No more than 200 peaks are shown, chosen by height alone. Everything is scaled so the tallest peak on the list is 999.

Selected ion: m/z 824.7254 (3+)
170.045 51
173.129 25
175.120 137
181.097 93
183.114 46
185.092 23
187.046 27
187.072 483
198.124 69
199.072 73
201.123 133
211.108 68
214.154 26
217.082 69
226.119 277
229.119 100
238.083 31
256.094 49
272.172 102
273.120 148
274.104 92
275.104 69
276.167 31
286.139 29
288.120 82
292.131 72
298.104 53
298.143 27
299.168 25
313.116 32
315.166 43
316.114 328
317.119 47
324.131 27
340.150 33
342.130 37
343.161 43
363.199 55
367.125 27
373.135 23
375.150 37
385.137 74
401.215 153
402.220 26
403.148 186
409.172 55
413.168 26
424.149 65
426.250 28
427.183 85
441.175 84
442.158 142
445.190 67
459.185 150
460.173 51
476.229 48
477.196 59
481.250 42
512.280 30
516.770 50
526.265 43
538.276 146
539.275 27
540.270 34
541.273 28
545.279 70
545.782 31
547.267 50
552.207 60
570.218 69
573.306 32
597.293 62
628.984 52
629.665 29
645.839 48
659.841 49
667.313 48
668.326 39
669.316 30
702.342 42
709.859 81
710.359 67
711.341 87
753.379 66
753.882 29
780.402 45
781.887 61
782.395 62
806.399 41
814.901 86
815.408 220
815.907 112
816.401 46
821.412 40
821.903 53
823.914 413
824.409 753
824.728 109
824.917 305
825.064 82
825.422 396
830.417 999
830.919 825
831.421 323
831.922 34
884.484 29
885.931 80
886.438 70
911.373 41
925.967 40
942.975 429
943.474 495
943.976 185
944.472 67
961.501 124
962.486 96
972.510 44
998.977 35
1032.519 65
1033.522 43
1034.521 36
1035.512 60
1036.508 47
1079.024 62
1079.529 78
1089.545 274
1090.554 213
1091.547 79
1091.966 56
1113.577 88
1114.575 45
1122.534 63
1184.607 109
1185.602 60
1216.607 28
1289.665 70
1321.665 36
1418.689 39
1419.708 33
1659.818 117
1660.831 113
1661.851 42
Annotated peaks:
- 830.417: y15(2+)
- 830.919: y15(2+) isotope
- 943.474: y17(2+) isotope
- 187.072: b2
- 942.975: y17(2+)
- 316.114: b3
- 831.421: y15(2+) 2nd isotope
- 226.119: internal QP
- 403.148: b4
- 943.976: y17(2+) 2nd isotope
- 401.215: y3
- 273.120: internal SGQ
- 538.276: y4
- 442.158: b5-H2O
- 175.120: y1
- 1659.818: y15
- 1660.831: y15 isotope
- 824.728: p(3+)
- 1184.607: y10
- 274.104: internal GES
- 1113.577: y9
- 288.120: a3
- 825.064: p(3+) isotope
- 885.931: y16-NH3(2+)
- 1079.529: y20(2+) isotope
- 385.137: b4-H2O
- 199.072: internal ES-H2O
- 886.438: y16-NH3(2+) isotope
- 570.218: b6-H2O
- 217.082: internal ES
- 198.124: internal QP-CO
- 944.472: y17(2+) 3rd isotope
- 753.379: y13(2+)
- 782.395: y14(2+) isotope
- 1079.024: y20(2+)
- 781.887: y14(2+)
- 1035.512: y19(2+)
- 1185.602: y10 isotope
- 821.903: y15-NH3(2+)
- 298.104: b3-H2O
- 460.173: b5
- 547.267: internal PGPSHA
- 256.094: internal GES-H2O
- 667.313: y5
- 476.229: internal PGPSH
- 317.119: b3 isotope
- 780.402: y6
- 1114.575: y9 isotope
- 821.412: y15-H2O(2+)
- 375.150: a4
- 1321.665: y11
- 831.922: y15(2+) 3rd isotope
- 753.882: y13(2+) isotope
- 539.275: y4 isotope
- 402.220: y3 isotope
- 185.092: internal PS
Best hit: [Acetyl]-SGESGQPQPGPSHAGLYLEHPER
Match probability: 0.99
Close rivals: nothing close
Modified residues: acetylation on the N-terminus; Matched intensity: 54%; Bond coverage: 16 of 22; Source protein: RPA-related protein RADX (Radx, Q8C779)
Likely co-fragmented peptide: EVESIGAHLNAYSTR [z=2] - b2 229.119, y2 276.167, y3 363.199, b4 445.190, y4 526.265, y6 711.341, y9 1032.519, y10 1089.545, y12 1289.665

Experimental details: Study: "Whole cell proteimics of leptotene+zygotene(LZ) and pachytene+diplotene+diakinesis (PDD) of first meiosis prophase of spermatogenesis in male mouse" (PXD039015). The sample analysed here came from Mus musculus. Protease: trypsin. MS/MS on Q Exactive Plus, fragmentation by HCD.